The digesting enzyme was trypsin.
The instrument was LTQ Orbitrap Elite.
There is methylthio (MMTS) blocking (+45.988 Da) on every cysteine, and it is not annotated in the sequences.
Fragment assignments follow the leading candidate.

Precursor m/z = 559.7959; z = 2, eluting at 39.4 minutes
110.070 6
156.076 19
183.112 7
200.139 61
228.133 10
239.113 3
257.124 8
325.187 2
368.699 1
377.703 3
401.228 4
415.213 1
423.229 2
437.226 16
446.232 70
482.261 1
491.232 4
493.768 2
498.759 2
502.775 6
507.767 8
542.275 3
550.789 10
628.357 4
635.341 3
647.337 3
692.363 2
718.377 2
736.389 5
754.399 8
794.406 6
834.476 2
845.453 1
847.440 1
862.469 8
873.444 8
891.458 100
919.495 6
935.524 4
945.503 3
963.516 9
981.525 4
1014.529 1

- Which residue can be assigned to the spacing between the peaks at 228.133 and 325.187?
  A difference of 97.054 is observed; it matches proline (P), residue mass 97.053.

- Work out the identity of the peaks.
  891.458: y7, 446.232: y7²⁺, 200.139: a2, 156.076: y1, 437.226: y7-H2O²⁺, 228.133: b2, 550.789: p-H2O²⁺, 963.516: b8, 873.444: y7-H2O, 257.124: y2, 862.469: b7, 110.070: Imm-H, 502.775: y8²⁺, 794.406: y6, 736.389: int. PFRPHT, 491.232: y4, 935.524: a8, 628.357: b5, 401.228: int. PFR, 635.341: int. PFRPH, 945.503: b8-H2O, 647.337: y5, 239.113: y2-H2O, 493.768: y8-H2O²⁺, 423.229: b7-NH3²⁺, 834.476: a7, 325.187: b3, 482.261: b8²⁺

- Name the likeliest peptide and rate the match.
  NLPFRPHTH
Probability correct: 99%

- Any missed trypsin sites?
  None.

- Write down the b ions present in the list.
  b2, b3, b5, b7 and b8.

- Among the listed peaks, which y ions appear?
  y1, y2, y4, y5, y6, y7 and y8.

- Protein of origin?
  Uncharacterized protein (POCTA_138.1.T0090058, A0A8S1SCR8, Paramecium octaurelia), residues 5866 to 5874 (not unique: other genes encoding it, 2).